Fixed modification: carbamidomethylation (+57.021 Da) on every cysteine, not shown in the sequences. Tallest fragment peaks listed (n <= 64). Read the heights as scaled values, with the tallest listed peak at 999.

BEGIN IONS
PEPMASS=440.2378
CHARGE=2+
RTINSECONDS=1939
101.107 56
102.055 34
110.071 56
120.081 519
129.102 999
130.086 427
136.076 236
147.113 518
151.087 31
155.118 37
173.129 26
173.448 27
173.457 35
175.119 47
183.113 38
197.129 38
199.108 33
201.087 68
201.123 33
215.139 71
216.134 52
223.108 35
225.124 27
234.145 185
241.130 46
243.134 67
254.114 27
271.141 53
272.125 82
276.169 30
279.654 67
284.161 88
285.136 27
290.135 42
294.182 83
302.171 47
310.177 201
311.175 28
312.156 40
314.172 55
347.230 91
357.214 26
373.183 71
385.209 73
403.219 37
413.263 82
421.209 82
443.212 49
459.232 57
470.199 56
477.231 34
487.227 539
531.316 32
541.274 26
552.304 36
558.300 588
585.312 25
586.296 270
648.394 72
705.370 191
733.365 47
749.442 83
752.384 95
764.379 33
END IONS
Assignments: 101.11: K immonium; 120.08: F immonium; 129.10: y1-18; 130.09: y1-17; 147.11: y1; 241.13: b2-17; 276.17: y2-18; 285.14: b5-17(2+); 294.18: y2; 373.18: b3; 459.23: a4; 470.20: b4-17; 487.23: b4; 558.30: a5; 586.30: b5; 705.37: a6; 733.37: b6
Proposed peptides:
  TRDNVFK	very likely
Modifications: none | Formula: C38H62N12O12 | Monoisotopic mass: 878.4610 Da | Cleavages seen: 4 of 6 | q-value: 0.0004 | Organism: Fusobacterium nucleatum
Probable second peptide in the scan: KTSTLLSK, 2+, precursor 439.27. Ions: 234.15: y2; 347.23: y3; 531.32: b5; 648.39: y6; 749.44: y7

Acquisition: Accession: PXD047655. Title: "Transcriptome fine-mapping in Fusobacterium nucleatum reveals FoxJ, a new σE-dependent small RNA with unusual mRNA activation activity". Species of origin: Fusobacterium nucleatum subsp. nucleatum ATCC 23726. The sample: strain: ATCC 23726; material: cells; genome: NZ_CP028109.1. The protease used was trypsin. For these measurements the instrument was Orbitrap Fusion and fragmentation was done by HCD.